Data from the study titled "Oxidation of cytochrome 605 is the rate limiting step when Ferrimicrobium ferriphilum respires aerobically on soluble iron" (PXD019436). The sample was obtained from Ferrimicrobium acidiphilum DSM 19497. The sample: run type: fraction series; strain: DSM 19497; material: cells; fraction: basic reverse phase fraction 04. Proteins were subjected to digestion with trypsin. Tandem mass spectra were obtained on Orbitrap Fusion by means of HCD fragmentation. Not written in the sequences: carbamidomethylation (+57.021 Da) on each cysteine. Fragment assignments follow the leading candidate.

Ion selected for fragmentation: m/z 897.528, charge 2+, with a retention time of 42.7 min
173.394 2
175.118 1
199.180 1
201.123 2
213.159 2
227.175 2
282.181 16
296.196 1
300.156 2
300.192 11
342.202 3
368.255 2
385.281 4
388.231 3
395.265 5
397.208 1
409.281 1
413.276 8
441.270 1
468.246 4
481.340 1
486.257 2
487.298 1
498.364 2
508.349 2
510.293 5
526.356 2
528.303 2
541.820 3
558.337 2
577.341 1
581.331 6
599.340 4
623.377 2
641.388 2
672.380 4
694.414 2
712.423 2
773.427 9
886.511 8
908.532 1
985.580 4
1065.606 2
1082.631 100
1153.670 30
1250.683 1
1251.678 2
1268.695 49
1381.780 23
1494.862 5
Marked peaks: 175.12 = y1 | 388.23 = y3 | 487.30 = y4 | 558.34 = y5 | 672.38 = y6 | 773.43 = y7 | 886.51 = y8 | 985.58 = y9 | 1082.63 = y10 | 541.82 = y10(2+) | 1153.67 = y11 | 577.34 = y11(2+) | 1268.70 = y12 | 1381.78 = y13 | 1494.86 = y14 | 201.12 = b2 | 300.19 = b3 | 413.28 = b4 | 526.36 = b5 | 641.39 = b6 | 712.42 = b7 | 1065.61 = y10-NH3 | 1250.68 = y12-H2O | 1251.68 = y12-NH3 | 282.18 = b3-H2O | 395.27 = b4-H2O | 508.35 = b5-H2O | 623.38 = b6-H2O | 694.41 = b7-H2O | 385.28 = a4 | 498.36 = a5 | 199.18 = internal LL-CO | 213.16 = internal VL | 227.18 = internal LL | 300.16 = internal LDA | 342.20 = internal LLD | 397.21 = internal LDAP | 441.27 = internal VLLD
Peptide matches:
  LSVLLDAPVLTNAVNVR (confidence 99%)
Theoretical neutral mass: 1793.0411 Da
Protein: Electron transfer flavoprotein subunit alpha (etfA, A0A0D8FSW0)
Precursor neutral mass: 1793.041 Da
Residues the ladder does not order: L1-S2, N15-V16